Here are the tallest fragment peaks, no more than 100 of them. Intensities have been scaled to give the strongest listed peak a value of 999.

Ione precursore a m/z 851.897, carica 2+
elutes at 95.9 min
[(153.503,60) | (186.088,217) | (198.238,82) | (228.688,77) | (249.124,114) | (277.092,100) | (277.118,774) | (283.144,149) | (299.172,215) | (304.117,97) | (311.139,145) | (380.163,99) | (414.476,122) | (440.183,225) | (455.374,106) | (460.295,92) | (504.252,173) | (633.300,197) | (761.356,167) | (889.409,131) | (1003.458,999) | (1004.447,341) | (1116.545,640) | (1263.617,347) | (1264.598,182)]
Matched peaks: 249.124 = a2, 277.118 = b2, 283.144 = int(YF-CO), 311.139 = int(YF), 440.183 = b3, 504.252 = y4, 633.300 = y5, 761.356 = y6, 889.409 = y7, 1003.458 = y8, 1116.545 = y9, 1263.617 = y10
Peptide candidates: {"FEYFLNQQESQNR": "firm, 99%"}
Modifications: none | Molecular formula: C75H107N21O25 | Theoretical neutral mass: 1701.7747 Da | Bond coverage: 8 of 12 | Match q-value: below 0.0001 | Source protein: Uncharacterized protein (B9G79_11080, A0A1Z3NDG4) | Taxon: Bdellovibrio bacteriovorus

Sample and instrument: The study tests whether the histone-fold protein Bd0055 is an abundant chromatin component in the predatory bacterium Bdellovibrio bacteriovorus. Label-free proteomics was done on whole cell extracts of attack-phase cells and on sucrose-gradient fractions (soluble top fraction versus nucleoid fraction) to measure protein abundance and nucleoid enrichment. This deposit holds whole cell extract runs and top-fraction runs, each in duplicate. Recorded for this sample: organism: Bdellovibrio bacteriovorus; material: cells; extract: whole cell extract; method: Q Exactive, HCD, 120 min gradient. Enzyme: trypsin. The fragments were produced by HCD.